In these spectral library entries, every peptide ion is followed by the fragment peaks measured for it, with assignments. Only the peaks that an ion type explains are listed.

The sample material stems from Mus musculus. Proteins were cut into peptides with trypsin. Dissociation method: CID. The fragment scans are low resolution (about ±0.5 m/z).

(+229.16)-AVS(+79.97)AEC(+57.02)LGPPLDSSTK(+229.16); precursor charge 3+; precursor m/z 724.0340
376.37 = 26 <y(1)>
377.31 = 4 <y(1) isotope>
477.30 = 14 <y(2)>
500.27 = 3 <b(8)-H3PO4^2>
528.47 = 16 <y(8)-H2O^2>
537.41 = 100 <y(8)^2>
564.38 = 9 <y(3)>
565.89 = 50 <y(9)^2>
567.22 = 3 <b(3)>
646.38 = 19 <b(10)^2>
651.35 = 15 <y(4)>
654.02 = 3 <b(11)-H3PO4^2>
669.48 = 3 <b(5)-H3PO4>
691.48 = 11 <precursor-H3PO4^3>
702.70 = 31 <y(11)^2 or b(11)^2>
711.41 = 7 <b(12)-H3PO4^2>
718.11 = 14 <precursor-H2O^3>
748.44 = 2 <y(5)-H2O>
766.33 = 16 <y(5)>
803.97 = 18 <b(13)^2>
829.39 = 8 <b(6)-H3PO4>
879.58 = 10 <y(6)>
880.43 = 3 <y(6) isotope>
889.06 = 9 <b(15)-H2O^2>
927.40 = 13 <b(6)>
942.49 = 2 <b(7)-H3PO4>
999.52 = 6 <b(8)-H3PO4>
1040.39 = 35 <b(7)>
1041.47 = 9 <b(7) isotope>
1073.61 = 8 <y(8)>
1074.51 = 3 <y(8) isotope>
1097.62 = 56 <b(8)>
1130.55 = 5 <y(9)>
Probability: 99%

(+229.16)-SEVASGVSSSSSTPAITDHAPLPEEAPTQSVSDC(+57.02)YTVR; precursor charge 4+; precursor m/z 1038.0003
616.38 = 4 <b(4)>
703.38 = 2 <b(5)>
707.05 = 10 <y(12)^2>
760.31 = 6 <b(6)>
813.29 = 3 <y(6)>
814.36 = 2 <y(6) isotope>
859.59 = 9 <b(7)>
900.29 = 15 <y(7)>
901.45 = 8 <y(7) isotope>
920.31 = 61 <y(16)^2>
999.43 = 4 <y(8)>
1024.99 = 17 <y(18)^2>
1086.29 = 5 <y(9)>
1087.19 = 4 <y(9) isotope>
1156.52 = 100 <b(22)^2>
1269.00 = 3 <b(24)^2>
1320.02 = 13 <y(24)-H2O^2>
1333.88 = 8 <b(25)^2>
1369.13 = 13 <b(26)^2>
1412.49 = 7 <y(12)>
1413.53 = 5 <y(12) isotope>
1472.02 = 8 <y(27)^2>
Probability: 99%

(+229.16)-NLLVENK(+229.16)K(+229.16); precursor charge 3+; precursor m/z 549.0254
344.11 = 24 <b(1)>
376.13 = 27 <y(1)>
377.18 = 9 <y(1) isotope>
424.27 = 68 <y(3)^2>
457.35 = 22 <b(2)>
458.28 = 6 <b(2) isotope>
488.83 = 27 <y(4)^2>
542.26 = 15 <a(3)>
543.17 = 100 <precursor-H2O^3>
570.32 = 14 <b(3)>
594.86 = 45 <y(6)^2>
669.23 = 11 <b(4)>
798.35 = 24 <b(5)>
Probability: 99%

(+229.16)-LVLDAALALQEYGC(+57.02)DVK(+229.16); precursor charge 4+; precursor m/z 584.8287
376.19 = 100 <y(1)>
377.25 = 9 <y(1) isotope>
463.37 = 16 <b(7)^2>
475.21 = 10 <y(2)>
476.27 = 2 <y(2) isotope>
485.71 = 6 <y(6)^2>
498.90 = 40 <b(8)^2>
555.41 = 35 <b(3) or b(9)^2>
590.21 = 9 <y(3)>
591.18 = 3 <y(3) isotope>
614.45 = 15 <y(8)^2>
670.83 = 21 <y(9)^2>
683.91 = 22 <b(11)^2>
706.29 = 10 <y(10)^2>
762.91 = 5 <y(11)^2>
765.44 = 23 <b(12)^2>
794.00 = 16 <b(13)^2>
873.85 = 5 <b(14)^2>
931.45 = 21 <b(15)^2>
996.56 = 5 <b(8)>
1109.63 = 4 <b(9)>
Probability: 99%